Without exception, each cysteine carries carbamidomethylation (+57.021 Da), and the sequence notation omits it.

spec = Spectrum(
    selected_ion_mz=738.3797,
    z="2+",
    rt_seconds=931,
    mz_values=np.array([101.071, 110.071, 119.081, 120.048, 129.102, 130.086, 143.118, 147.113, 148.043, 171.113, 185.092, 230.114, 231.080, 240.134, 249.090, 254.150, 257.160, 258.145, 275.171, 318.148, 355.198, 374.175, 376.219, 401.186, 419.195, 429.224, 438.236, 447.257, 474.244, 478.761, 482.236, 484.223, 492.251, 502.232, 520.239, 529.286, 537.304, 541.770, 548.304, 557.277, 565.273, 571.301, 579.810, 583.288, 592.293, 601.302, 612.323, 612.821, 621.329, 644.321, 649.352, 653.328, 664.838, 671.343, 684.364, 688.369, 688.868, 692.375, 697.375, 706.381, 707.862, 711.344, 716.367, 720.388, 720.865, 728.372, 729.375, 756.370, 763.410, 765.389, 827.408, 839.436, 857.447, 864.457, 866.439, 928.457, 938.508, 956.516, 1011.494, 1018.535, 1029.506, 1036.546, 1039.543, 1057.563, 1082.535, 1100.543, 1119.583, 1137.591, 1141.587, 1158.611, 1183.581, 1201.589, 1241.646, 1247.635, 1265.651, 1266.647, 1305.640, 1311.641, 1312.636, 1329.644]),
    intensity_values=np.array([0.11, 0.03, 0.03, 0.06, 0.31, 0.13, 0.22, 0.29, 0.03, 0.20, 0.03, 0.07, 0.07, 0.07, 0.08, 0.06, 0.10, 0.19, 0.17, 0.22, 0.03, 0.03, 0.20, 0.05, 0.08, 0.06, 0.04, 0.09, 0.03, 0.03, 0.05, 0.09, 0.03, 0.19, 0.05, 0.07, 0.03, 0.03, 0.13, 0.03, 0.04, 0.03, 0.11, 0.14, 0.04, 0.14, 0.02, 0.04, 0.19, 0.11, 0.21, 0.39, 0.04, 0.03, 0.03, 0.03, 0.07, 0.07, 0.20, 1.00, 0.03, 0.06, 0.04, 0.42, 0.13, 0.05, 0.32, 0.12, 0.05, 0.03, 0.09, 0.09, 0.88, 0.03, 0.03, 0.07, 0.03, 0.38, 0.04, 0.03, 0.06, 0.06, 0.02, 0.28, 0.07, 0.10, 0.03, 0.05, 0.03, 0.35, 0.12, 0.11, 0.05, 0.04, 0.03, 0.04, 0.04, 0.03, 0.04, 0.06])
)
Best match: GLM[+15.9949]TTVHATTATQK 99%
Elemental formula: C61H106N18O22S; Mass error: -0.1 ppm; Bonds covered: 12 of 13; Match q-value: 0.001; Measured neutral mass: 1474.745 Da; Peptide ends: one end was not made by the enzyme; Stretches of unproven order: G1-L2
Fragment annotation: 706.381 (precursor-CH4SO 2+); 857.447 (y8); 720.388 (y7); 653.328 (y12 2+); 956.516 (y9); 1158.611 (y11); 729.375 (precursor-H2O 2+); 129.102 (y1-H2O); 147.113 (y1); 1057.563 (y10); 318.148 (b3); 143.118 (a2); 649.352 (y6); 376.219 (y3); 171.113 (b2); 258.145 (y2-NH3); 621.329 (y12-CH4SO 2+); 502.232 (b5-H2O); 275.171 (y2); 601.302 (b12 2+); 130.086 (y1-NH3); 548.304 (y5); 756.370 (b7); 1183.581 (b12-H2O); 1201.589 (b12); 644.321 (y12-H2O 2+); 579.810 (y11 2+); 101.071 (Q immonium); 257.160 (y2-H2O); 1100.543 (b11); 447.257 (y4); 827.408 (b8); 839.436 (y8-H2O); 419.195 (b4); 249.090 (internal M[+15.9949]T); 529.286 (y10 2+); 231.080 (internal M[+15.9949]T-H2O); 928.457 (b9); 230.114 (internal TQ); 1082.535 (b11-H2O); 692.375 (b7-CH4SO); 1329.644 (b13); 1029.506 (b10); 429.224 (y8 2+); 254.150 (b3-CH4SO); 1036.546 (b11-CH4SO); 520.239 (b5); 763.410 (b8-CH4SO); 728.372 (a7); 401.186 (b4-H2O); 1137.591 (b12-CH4SO); 1241.646 (y12-CH4SO); 592.293 (b12-H2O 2+); 1011.494 (b10-H2O); 1266.647 (b13-CH4SO 13C); 1305.640 (y12); 1312.636 (b13-H2O 13C); 541.770 (b11-H2O 2+); 1265.651 (b13-CH4SO); 110.071 (H immonium); 1311.641 (b13-H2O); 864.457 (b9-CH4SO); 938.508 (y9-H2O); 355.198 (b4-CH4SO); 1141.587 (y11-NH3); 492.251 (a5); 571.301 (y11-NH3 2+); 478.761 (y9 2+)

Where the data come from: The proteins had been digested by trypsin. Acquired on Orbitrap Exploris 480 with HCD.